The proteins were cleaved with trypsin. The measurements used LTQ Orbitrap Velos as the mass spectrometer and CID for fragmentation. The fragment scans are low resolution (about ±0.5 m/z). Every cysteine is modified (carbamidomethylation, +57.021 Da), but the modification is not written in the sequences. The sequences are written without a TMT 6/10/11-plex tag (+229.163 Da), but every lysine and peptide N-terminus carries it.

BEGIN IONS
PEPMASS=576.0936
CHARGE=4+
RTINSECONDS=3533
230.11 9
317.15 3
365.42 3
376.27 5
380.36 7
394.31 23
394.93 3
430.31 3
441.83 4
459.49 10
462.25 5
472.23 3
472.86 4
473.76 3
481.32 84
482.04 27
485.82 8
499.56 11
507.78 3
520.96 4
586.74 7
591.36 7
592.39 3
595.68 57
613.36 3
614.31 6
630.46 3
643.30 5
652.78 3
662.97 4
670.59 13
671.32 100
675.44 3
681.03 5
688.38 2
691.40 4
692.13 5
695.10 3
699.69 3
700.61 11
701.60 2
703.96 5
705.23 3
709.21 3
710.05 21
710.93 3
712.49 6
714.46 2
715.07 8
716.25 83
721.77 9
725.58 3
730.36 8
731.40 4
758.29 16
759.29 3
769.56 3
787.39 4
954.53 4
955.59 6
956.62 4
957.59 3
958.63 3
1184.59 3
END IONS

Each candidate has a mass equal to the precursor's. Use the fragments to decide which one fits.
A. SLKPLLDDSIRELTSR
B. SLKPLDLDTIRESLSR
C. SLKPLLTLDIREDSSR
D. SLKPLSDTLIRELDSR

The answer is B.

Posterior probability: 0.99
What each peak is:
462.25 → y4
591.36 → y5 +E
481.32 → y8 2+ +TIR
595.68 → y10 2+ +LD
758.29 → y13 2+ +PLD
317.15 → b1 +S
430.31 → b2 +L
394.31 → b3 2+ +K
499.56 → b5 2+ +PL
671.32 → b8 2+ +DLD
721.77 → b9 2+ +T
730.36 → y6-NH3
700.61 → y12-H2O 2+
592.39 → y5 isotope
731.40 → y6-NH3 isotope